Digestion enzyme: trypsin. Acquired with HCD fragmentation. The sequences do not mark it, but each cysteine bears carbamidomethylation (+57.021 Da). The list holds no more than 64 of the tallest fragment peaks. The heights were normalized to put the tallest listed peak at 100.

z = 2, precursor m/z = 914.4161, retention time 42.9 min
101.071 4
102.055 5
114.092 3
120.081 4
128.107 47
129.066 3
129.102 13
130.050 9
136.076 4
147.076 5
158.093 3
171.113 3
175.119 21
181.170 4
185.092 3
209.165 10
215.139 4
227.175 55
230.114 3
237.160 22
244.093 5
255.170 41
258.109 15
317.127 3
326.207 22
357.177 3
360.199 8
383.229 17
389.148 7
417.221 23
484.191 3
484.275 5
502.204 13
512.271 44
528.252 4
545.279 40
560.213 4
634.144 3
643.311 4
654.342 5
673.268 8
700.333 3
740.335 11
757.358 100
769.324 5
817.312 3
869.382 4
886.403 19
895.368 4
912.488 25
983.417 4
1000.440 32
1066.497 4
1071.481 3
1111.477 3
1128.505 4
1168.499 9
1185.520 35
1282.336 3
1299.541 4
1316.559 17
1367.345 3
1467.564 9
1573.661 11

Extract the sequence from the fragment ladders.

The precursor sits at m/z 914.4161 with charge 2+, so the neutral mass is 1826.818 Da.

The y-ion series, read from the C-terminus, with a start of 19.018 (water plus a proton):
y1 175.119: +156.101 = R
y3 360.199: +185.080 = a gap consistent with A + N, or G + Q
y4 417.221: +57.022 = G
y5 545.279: +128.058 = Q
y7 757.358: +212.079 = a gap consistent with D + P
y8 886.403: +129.045 = E
y9 1000.440: +114.037 = N
y10 1128.505: +128.065 = Q
y11 1185.520: +57.015 = G
y12 1316.559: +131.039 = M
y 1573.661: +257.102 = a gap consistent with A + W, or C(+57.02) + P, or E + Q
From the final y ion to the whole peptide (MH+): 254.16 = unidentified residues

In the b series, reading runs from the N-terminus and begins at a proton (1.007):
b 255.170: +254.163 = unidentified residues
b 326.207: +71.037 = A
b 383.229: +57.022 = G
b 512.271: +129.042 = E
b 643.311: +131.040 = M
b 700.333: +57.022 = G
b 1071.481: +371.148 = unidentified residues

These singly charged ions give only part of the sequence: {254.163}AGEMGQNE{212.079}QG{185.080}R.

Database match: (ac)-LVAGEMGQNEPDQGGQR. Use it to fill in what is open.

254.163 Da is (ac)-LV, whose residues add up to 254.163.
212.079 Da is PD, whose residues add up to 212.080.
185.080 Da is GQ, whose residues add up to 185.080.
Peptide mass: 1826.822 Da (calculated).

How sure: 0.99
Peak labels: 175.119 y1 +R | 360.199 y3 +GQ | 417.221 y4 +G | 545.279 y5 +Q | 757.358 y7 +PD | 886.403 y8 +E | 1000.440 y9 +N | 1128.505 y10 +Q | 1185.520 y11 +G | 1316.559 y12 +M | 1573.661 y15 +AGE | 255.170 b2 +(ac)-LV | 326.207 b3 +A | 383.229 b4 +G | 512.271 b5 +E | 643.311 b6 +M | 700.333 b7 +G | 1071.481 b10 +QNE | 158.093 y1-NH3 | 528.252 y5-NH3 | 740.335 y7-NH3 | 869.382 y8-NH3 | 983.417 y9-NH3 | 1111.477 y10-NH3 | 1168.499 y11-NH3 | 1299.541 y12-NH3 | 237.160 b2-H2O | 128.107 a1 | 227.175 a2 | 484.275 a5 | 129.066 AG internal | 171.113 VA internal | 244.093 NE internal | 258.109 AGE internal | 317.127 MGQ internal | 357.177 VAGE internal | 389.148 AGEM internal | 101.071 Q immonium | 102.055 E immonium